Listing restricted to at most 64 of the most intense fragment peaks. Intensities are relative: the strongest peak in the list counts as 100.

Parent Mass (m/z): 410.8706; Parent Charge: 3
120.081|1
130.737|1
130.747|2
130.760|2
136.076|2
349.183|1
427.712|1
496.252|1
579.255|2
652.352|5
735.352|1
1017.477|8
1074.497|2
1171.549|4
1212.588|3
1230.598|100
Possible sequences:
1) GRYSDRFSSR (prob. 99%)
Modified residues: none
Calculated monoisotopic mass: 1229.5901 Da
Intensity explained: 90%
Bond coverage: 5 of 9
Species: Homo sapiens
Stretches of unproven order: G1-R2, S4-D5, S8-R10
Interpreted peaks: parent (1230.598) | y8 (1017.477) | y5 (652.352) | imm. Y (136.076) | b5 (579.255) | y4 (496.252) | b6 (735.352) | y7^2 (427.712) | imm. F (120.081) | y3 (349.183)

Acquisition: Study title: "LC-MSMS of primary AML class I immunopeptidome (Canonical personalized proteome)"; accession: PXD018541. The biological source of the sample is Homo sapiens. Recorded for this sample: material: xenograft tumor from NSG mouse; clinical group: acute myeloid leukemia; extract: MHC class I peptides. The samples were not digested with a protease. The instrument used was Q Exactive HF.